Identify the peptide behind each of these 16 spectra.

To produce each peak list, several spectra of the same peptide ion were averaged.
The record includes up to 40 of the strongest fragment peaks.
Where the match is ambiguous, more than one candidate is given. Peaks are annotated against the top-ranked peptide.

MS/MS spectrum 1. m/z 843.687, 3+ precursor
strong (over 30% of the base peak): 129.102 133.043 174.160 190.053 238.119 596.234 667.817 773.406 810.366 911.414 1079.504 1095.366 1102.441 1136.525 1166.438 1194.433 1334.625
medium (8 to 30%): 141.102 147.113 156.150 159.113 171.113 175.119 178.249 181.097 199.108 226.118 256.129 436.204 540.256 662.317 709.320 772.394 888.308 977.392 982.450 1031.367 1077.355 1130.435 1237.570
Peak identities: y1 +K at 147.113 | y4 +SSD at 436.204 | y5 +C[+57.0215] at 596.234 | y6 +I at 709.320 | y7 +T at 810.366 | y8 +T at 911.414 | y9 +A at 982.450 | y10 +P at 1079.504 | y10++ at 540.256 | y11 +G at 1136.525 | y12 +T at 1237.570 | y13 +P at 1334.625 | y13++ at 667.817 | y1-H2O at 129.102 | int GPA at 226.118 | int PTG-H2O at 238.119 | int PTG at 256.129 | C(cam) immonium at 133.043
Rank 1: [+42.0106]-DC[+57.0215]C[+57.0215]ASRGC[+57.0215]SVPTGPATTIC[+57.0215]SSDK
Assignment confidence: confident
Explained intensity: 52%
Residues whose order the peaks leave open: D1-V10, S20-D22

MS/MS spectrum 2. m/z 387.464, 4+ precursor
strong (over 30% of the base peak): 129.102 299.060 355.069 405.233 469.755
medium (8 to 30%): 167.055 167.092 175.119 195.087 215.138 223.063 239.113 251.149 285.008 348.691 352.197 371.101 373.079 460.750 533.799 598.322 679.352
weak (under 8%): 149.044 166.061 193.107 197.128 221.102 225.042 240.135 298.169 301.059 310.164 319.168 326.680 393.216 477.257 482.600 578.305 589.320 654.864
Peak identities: y1 +R at 175.119 | y4++ +TYR at 298.169 | y5++ +T at 348.691 | y6++ +I at 405.233 | y7++ +E at 469.755 | y8++ +K at 533.799 | y9++ +E at 598.322 | y10++ +L at 654.864 | y11+++ +H at 482.600 | b2 +TH at 239.113 | b3 +L at 352.197 | y3-NH3 at 477.257 | y4-NH3 at 578.305 | y5-NH3 at 679.352 | y7-H2O++ at 460.750 | y9-H2O++ at 589.320 | b2-H2O at 221.102 | int IT-H2O at 197.128 | int IT at 215.138 | int HL at 251.149
Rank 1: THLEKEITTYRR
Assignment confidence: confident
Explained intensity: 47%
Residues whose order the peaks leave open: T9-R11

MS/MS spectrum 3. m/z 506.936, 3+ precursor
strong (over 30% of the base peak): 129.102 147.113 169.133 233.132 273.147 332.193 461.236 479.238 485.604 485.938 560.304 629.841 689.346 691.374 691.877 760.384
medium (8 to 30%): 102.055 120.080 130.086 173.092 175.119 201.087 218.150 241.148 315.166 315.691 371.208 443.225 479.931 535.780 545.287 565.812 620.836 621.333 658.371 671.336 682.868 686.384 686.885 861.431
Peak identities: y1 +K at 147.113 | y2 +A at 218.150 | y3 +N at 332.193 | y4 +E at 461.236 | y5 +V at 560.304 | y6 +E at 689.346 | y7 +A at 760.384 | y8 +T at 861.431 | y10++ +RL at 565.812 | y11++ +Q at 629.841 | y12++ +I at 686.384 | b4 at 545.287 | b4++ at 273.147 | b5 +L at 658.371 | y1-H2O at 129.102 | y1-NH3 at 130.086 | y3-NH3 at 315.166 | y4-H2O at 443.225 | y6-H2O at 671.336 | y11-H2O++ at 620.836 | y11-NH3++ at 621.333 | b6-H2O++ at 371.208 | a2 at 233.132 | prec-CH4SO+++ at 485.604 | int TA at 173.092 | int AE at 201.087 | E immonium at 102.055 | prec-CH4SO+++ isotope at 485.938 | y12++ isotope at 686.885
Rank 1: M[+15.9949]IQRLTAEVENAK
Assignment confidence: confident
Explained intensity: 72%
Residues whose order the peaks leave open: none

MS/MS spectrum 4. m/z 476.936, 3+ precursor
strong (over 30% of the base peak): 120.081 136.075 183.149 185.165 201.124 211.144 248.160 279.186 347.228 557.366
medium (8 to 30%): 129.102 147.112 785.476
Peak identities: y1 +K at 147.112 | y2 +T at 248.160 | y3 +V at 347.228 | y5 +PL at 557.366 | y5++ at 279.186 | y7 +DL at 785.476 | y1-H2O at 129.102 | a2 at 185.165 | int LP-CO at 183.149 | int LS at 201.124 | int LP at 211.144
Rank 1: VLSNTEDLPLVTK
Assignment confidence: fairly confident
Explained intensity: 70%
Residues whose order the peaks leave open: V1-E6, D7-L8, P9-L10

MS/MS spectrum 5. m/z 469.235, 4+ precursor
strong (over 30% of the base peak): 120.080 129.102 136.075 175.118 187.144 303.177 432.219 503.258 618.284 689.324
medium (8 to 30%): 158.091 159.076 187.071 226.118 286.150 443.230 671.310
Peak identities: y1 +R at 175.118 | y2 +Q at 303.177 | y3 +E at 432.219 | y4 +A at 503.258 | y5 +D at 618.284 | y6 +A at 689.324 | y1-NH3 at 158.091 | y2-NH3 at 286.150 | y6-H2O at 671.310 | b2-H2O++ at 120.080 | int DA-CO at 159.076 | int DA at 187.071
Rank 1: KQC[+57.0215]KNVQDAIADAEQR
Assignment confidence: fairly confident
Explained intensity: 71%
Residues whose order the peaks leave open: K1-I10

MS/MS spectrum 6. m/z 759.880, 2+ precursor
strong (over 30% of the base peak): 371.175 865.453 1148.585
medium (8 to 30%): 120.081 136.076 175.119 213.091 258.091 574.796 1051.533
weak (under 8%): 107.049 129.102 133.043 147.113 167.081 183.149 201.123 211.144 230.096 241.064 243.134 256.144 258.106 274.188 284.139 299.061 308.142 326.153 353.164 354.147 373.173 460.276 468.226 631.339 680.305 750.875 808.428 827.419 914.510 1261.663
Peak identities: y1 +R at 175.119 | y8 at 808.428 | y9 +G at 865.453 | y10 +W at 1051.533 | y11 +P at 1148.585 | y11++ at 574.796 | y12 +L at 1261.663 | y12++ at 631.339 | b2 +C[+57.0215]P at 258.091 | b3 +L at 371.175 | b4 +P at 468.226 | b3-H2O at 353.164 | a1 at 133.043 | a2 at 230.096 | prec-H2O++ at 750.875 | int PL-CO at 183.149 | int LS at 201.123 | int PL at 211.144 | int PW-CO at 256.144 | int PW at 284.139 | F immonium at 120.081
Rank 1: C[+57.0215]PLPWGGSAAFLSR
Assignment confidence: fairly confident
Explained intensity: 83%
Residues whose order the peaks leave open: C1-P2, G7-S13

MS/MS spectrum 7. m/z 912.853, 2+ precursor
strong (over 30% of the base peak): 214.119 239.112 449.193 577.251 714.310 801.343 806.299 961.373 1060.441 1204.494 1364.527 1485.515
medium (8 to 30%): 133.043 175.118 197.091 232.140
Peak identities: y1 +R at 175.118 | y2 +G at 232.140 | y4 +GC[+57.0215] at 449.193 | y5 +Q at 577.251 | y6 +H at 714.310 | y7 +S at 801.343 | y8 +C[+57.0215] at 961.373 | y9 +V at 1060.441 | y11 +GS at 1204.494 | y12 +C[+57.0215] at 1364.527 | y14++ +SC[+57.0215] at 806.299 | b2 +VN at 214.119 | b2-NH3 at 197.091 | C(cam) immonium at 133.043
Rank 1: VNSC[+57.0215]C[+57.0215]GSVC[+57.0215]SHQGC[+57.0215]GR
Assignment confidence: confident
Explained intensity: 85%
Residues whose order the peaks leave open: V1-N2, S3-C4, G6-S7, G13-C14

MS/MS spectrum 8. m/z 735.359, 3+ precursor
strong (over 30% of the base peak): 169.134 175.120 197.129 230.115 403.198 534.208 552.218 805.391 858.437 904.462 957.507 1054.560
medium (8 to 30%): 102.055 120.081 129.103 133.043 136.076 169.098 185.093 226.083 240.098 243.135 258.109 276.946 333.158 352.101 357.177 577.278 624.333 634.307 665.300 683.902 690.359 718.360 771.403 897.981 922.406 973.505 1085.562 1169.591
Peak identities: y5 at 624.333 | y6 +F at 771.403 | y7 +S at 858.437 | y8 +V at 957.507 | y9 +P at 1054.560 | y10 +D at 1169.591 | b3 +M[+15.9949]GM[+15.9949] at 352.101 | b5 +SI at 552.218 | b6 +I at 665.300 | b8 +EQ at 922.406 | y1-H2O at 129.103 | b5-H2O at 534.208 | int QLD at 357.177 | E immonium at 102.055 | F immonium at 120.081 | Y immonium at 136.076
Rank 1: M[+15.9949]GM[+15.9949]SIIEQLDPVSFSNYLK
Assignment confidence: confident
Explained intensity: 41%
Residues whose order the peaks leave open: M1-M3, S4-I5, E7-Q8, S15-K19

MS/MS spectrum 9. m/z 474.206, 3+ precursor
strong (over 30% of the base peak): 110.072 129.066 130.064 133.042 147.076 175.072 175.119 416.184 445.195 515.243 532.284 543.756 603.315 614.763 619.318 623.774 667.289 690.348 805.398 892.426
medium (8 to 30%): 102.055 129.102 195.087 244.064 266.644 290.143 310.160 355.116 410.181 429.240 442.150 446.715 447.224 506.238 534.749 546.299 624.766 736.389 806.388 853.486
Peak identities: y1 +R at 175.119 | y2 +D at 290.143 | y5 +GGK at 532.284 | y5++ at 266.644 | y6 +S at 619.318 | y6++ at 310.160 | y7 +W at 805.398 | y8 +S at 892.426 | y8++ at 446.715 | y9++ +H at 515.243 | y10++ +G at 543.756 | y11+++ +C[+57.0215] at 416.184 | y12++ +S at 667.289 | y12+++ at 445.195 | b2 +SS at 175.072 | y9-H2O++ at 506.238 | y10-H2O++ at 534.749 | a2 at 147.076 | int GH at 195.087 | int C[+57.0215]GH at 355.116 | int SC[+57.0215]GH at 442.150 | H immonium at 110.072 | C(cam) immonium at 133.042 | y8++ isotope at 447.224 | y7 isotope at 806.388
Rank 1: SSC[+57.0215]GHSWSGGKDR
Assignment confidence: confident
Explained intensity: 71%
Residues whose order the peaks leave open: G9-K11

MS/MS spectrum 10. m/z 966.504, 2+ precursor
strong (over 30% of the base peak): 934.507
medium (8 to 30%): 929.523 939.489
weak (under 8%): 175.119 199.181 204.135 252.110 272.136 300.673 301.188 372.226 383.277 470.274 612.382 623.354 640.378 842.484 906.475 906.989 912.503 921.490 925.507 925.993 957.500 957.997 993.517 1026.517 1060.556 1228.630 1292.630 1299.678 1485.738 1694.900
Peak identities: y1 +R at 175.119 | y8 at 993.517 | y11 +PSD at 1292.630 | b3 +IIR at 383.277 | b5 +QE at 640.378 | b8 +PSD at 939.489 | b9 +S at 1026.517 | y2-NH3 at 272.136 | y7-CH4SO at 842.484 | y8-CH4SO at 929.523 | y11-CH4SO at 1228.630 | y13-CH4SO at 1485.738 | b5-NH3 at 623.354 | a2 at 199.181 | a5 at 612.382 | prec-CH4SO++ at 934.507 | prec-H2O++ at 957.500 | prec-NH3++ at 957.997
Rank 1: IIRQEPSDSPM[+15.9949]FIINR
Assignment confidence: fairly confident
Explained intensity: 86%
Residues whose order the peaks leave open: I1-R3, Q4-E5, P6-D8, P10-N15

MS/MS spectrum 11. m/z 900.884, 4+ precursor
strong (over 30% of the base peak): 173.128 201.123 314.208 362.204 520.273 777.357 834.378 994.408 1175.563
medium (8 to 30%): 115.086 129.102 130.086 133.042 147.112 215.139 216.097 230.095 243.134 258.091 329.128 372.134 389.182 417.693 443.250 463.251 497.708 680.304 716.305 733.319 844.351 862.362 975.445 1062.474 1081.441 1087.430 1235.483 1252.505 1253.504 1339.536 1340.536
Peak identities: y1 +K at 147.112 | y3 +SQ at 362.204 | y4 +T at 463.251 | y5 +G at 520.273 | y6 +C[+57.0215] at 680.304 | y7 +P at 777.357 | y7++ at 389.182 | y8 +G at 834.378 | y8++ at 417.693 | y9 +C[+57.0215] at 994.408 | y9++ at 497.708 | y10 +S at 1081.441 | y12 +GN at 1252.505 | y13 +S at 1339.536 | b2 +SL at 201.123 | b3 +L at 314.208 | b4 +E at 443.250 | b9 at 1062.474 | b10 +L at 1175.563 | y1-H2O at 129.102 | y1-NH3 at 130.086 | y12-NH3 at 1235.483 | a2 at 173.128 | int LE-CO at 215.139 | int TN at 216.097 | int PC[+57.0215]-CO at 230.095 | int LE at 243.134 | int PC[+57.0215] at 258.091 | int PC[+57.0215]A at 329.128 | int PC[+57.0215]N at 372.134 | C(cam) immonium at 133.042 | y12 isotope at 1253.504 | y13 isotope at 1340.536
Rank 1: SLLESEDC[+57.0215]KLPC[+57.0215]NPC[+57.0215]ATTNASGNSC[+57.0215]GPC[+57.0215]GTSQK
Assignment confidence: confident
Explained intensity: 92%
Residues whose order the peaks leave open: S1-L2, S5-K9, P11-A20, G22-N23, S31-Q32

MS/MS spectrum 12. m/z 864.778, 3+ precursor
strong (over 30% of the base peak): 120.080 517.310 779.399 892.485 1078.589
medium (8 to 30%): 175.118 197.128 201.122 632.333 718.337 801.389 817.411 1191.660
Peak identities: y1 +R at 175.118 | y5 at 517.310 | y6 +D at 632.333 | y7 +F at 779.399 | y8 +L at 892.485 | y10 +SV at 1078.589 | y11 +L at 1191.660 | b6 at 718.337 | b7 +V at 817.411 | int PV at 197.128 | int VT at 201.122 | F immonium at 120.080
Rank 1: VFDQDLVTGDDPVLSVLFDAGTLR
Assignment confidence: fairly confident
Explained intensity: 96%
Residues whose order the peaks leave open: V1-L6, T8-V13, S15-V16, A20-L23

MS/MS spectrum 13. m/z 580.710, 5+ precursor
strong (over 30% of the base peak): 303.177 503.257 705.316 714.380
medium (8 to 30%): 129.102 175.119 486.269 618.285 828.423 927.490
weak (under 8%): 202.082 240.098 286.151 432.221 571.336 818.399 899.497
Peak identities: y1 +R at 175.119 | y2 +Q at 303.177 | y3 +E at 432.221 | y4 +A at 503.257 | y5 +D at 618.285 | y6 +S at 705.316 | y7 +I at 818.399 | b4 at 486.269 | b6 +ID at 714.380 | b7 +N at 828.423 | b8 +V at 927.490 | y2-NH3 at 286.151 | a8 at 899.497 | int SN at 202.082
Rank 1: LRSEIDNVKKQISNLQQSISDAEQR
Assignment confidence: fairly confident
Explained intensity: 94%
Residues whose order the peaks leave open: L1-E4, I5-D6, K9-S18

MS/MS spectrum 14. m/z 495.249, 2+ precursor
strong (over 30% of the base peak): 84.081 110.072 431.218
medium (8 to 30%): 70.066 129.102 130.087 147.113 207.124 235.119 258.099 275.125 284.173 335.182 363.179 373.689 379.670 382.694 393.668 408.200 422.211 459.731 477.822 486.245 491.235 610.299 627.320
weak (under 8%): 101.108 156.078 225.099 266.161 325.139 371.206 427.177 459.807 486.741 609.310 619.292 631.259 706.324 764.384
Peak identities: y1 +K at 147.113 | y2 +H at 284.173 | y3 +S at 371.206 | y5 +QQ at 627.320 | y6 +H at 764.384 | y6++ at 382.694 | y7++ +P at 431.218 | y8++ +G at 459.731 | b4 at 363.179 | b5 +Q at 491.235 | b6 +Q at 619.292 | b7 +S at 706.324 | y1-H2O at 129.102 | y1-NH3 at 130.087 | y2-H2O at 266.161 | y5-H2O at 609.310 | y5-NH3 at 610.299 | y6-H2O++ at 373.689 | a4 at 335.182 | prec-H2O++ at 486.245 | prec-NH3++ at 486.741 | int PH-CO at 207.124 | int SH at 225.099 | int PH at 235.119 | P immonium at 70.066 | K-NH3 immonium at 84.081 | K immonium at 101.108 | H immonium at 110.072
Rank 1: AGPHQQSHK
Assignment confidence: confident
Explained intensity: 80%
Residues whose order the peaks leave open: none

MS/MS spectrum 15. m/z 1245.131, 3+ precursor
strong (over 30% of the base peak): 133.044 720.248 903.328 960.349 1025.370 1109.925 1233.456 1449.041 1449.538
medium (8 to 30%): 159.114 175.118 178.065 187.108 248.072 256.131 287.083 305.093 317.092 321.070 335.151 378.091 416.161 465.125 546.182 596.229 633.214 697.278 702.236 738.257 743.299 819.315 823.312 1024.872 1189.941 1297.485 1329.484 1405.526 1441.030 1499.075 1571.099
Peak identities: y1 +R at 175.118 | y2 +C[+57.0215] at 335.151 | y4 +TC[+57.0215] at 596.229 | y5 +T at 697.278 | y10 at 1329.484 | y11++ +R at 743.299 | y12++ +C[+57.0215] at 823.312 | y13++ +C[+57.0215] at 903.328 | y14++ +N at 960.349 | y15++ +E at 1024.872 | y17++ +GL at 1109.925 | y18++ +C[+57.0215] at 1189.941 | y19++ +S at 1233.456 | y20++ +Q at 1297.485 | y22++ +SE at 1405.526 | y23++ +S at 1449.041 | b2 +VS at 187.108 | b7 at 738.257 | b3-H2O at 256.131 | b4-H2O at 416.161 | b6-H2O at 633.214 | b7-H2O at 720.248 | b8-H2O at 819.315 | a2 at 159.114 | int SC[+57.0215] at 248.072 | int C[+57.0215]GS-H2O at 287.083 | int C[+57.0215]GS at 305.093 | int C[+57.0215]C[+57.0215] at 321.070 | int C[+57.0215]C[+57.0215]G at 378.091 | int SC[+57.0215]C[+57.0215]G at 465.125 | C(cam) immonium at 133.044 | y15++ isotope at 1025.370 | y23++ isotope at 1449.538
Rank 1: VSSC[+57.0215]C[+57.0215]GSVSSEQSC[+57.0215]GLENC[+57.0215]C[+57.0215]RPSC[+57.0215]C[+57.0215]QTTC[+57.0215]C[+57.0215]R
Assignment confidence: confident
Explained intensity: 88%
Residues whose order the peaks leave open: V1-S2, S3-S7, S10-E11, G15-L16, P22-Q26, T28-C29

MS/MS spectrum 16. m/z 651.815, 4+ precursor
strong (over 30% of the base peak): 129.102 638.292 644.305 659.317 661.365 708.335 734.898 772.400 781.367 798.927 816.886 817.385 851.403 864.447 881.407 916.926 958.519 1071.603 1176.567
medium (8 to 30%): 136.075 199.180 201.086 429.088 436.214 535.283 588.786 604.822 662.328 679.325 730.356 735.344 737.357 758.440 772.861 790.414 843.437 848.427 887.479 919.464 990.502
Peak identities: y6 at 735.344 | y7 +L at 848.427 | y8 +A at 919.464 | y9 +A at 990.502 | y11 +GE at 1176.567 | y11++ at 588.786 | y14++ +EQQ at 781.367 | y15++ +A at 816.886 | y16++ +E at 881.407 | y17++ +A at 916.926 | b6 at 659.317 | b7 +I at 772.400 | b8 +A at 843.437 | y1-H2O at 129.102 | y12-NH3++ at 644.305 | y13-NH3++ at 708.335 | int AE at 201.086 | y15++ isotope at 817.385
Rank 1: C[+57.0215]KLEGAIAEAEQQGEAALNDAKC[+57.0215]K
Assignment confidence: fairly confident
Explained intensity: 51%
Residues whose order the peaks leave open: C1-A6, E11-Q13, G14-E15, N19-K24

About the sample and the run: This one is from Homo sapiens. Fragmentation used: HCD.